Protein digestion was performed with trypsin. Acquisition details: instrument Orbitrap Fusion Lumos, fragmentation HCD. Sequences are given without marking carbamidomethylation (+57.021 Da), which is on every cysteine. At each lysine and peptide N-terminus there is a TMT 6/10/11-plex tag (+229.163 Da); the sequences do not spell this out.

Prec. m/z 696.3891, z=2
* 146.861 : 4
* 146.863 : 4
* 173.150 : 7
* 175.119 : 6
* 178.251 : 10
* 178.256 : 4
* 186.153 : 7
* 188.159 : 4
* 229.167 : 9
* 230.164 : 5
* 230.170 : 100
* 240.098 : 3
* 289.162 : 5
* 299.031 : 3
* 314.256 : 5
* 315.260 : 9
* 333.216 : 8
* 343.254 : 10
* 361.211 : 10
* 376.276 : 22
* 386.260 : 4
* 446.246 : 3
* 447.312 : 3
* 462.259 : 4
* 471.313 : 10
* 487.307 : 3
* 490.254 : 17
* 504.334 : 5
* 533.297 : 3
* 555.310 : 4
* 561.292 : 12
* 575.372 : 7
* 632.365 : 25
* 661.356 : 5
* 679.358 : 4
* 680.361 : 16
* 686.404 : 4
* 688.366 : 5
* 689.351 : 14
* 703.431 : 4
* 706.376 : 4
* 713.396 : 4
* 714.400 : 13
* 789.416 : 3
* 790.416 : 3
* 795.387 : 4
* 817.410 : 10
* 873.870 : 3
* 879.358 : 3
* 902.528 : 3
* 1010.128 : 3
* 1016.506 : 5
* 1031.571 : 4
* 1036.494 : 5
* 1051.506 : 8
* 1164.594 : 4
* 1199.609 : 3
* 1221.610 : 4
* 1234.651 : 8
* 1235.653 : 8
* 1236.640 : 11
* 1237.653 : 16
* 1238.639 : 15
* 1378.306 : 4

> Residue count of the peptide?
It contains 8 residues.

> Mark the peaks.
230.170 (intact tag) | 333.216 (a1) | 361.211 (b1) | 376.276 (y1) | 462.259 (a2) | 487.307 (y2-NH3) | 490.254 (b2) | 504.334 (y2) | 533.297 (a3) | 561.292 (b3) | 575.372 (y3) | 661.356 (a4) | 686.404 (y4-NH3) | 689.351 (b4) | 703.431 (y4) | 789.416 (a5) | 817.410 (b5) | 902.528 (y6) | 1016.506 (b7) | 1031.571 (y7)

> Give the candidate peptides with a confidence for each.
1. MEAQQAQK (confidence 99%)

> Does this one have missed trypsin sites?
None present.

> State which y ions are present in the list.
y1, y2, y3, y4, y6 and y7.

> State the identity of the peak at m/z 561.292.
Assignment for m/z 561.292: b3, i.e. the first 3 residues (MEA), charge 1+.

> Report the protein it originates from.
A-kinase anchor protein 12 (AKAP12, Q02952, Homo sapiens), residues 860 to 867.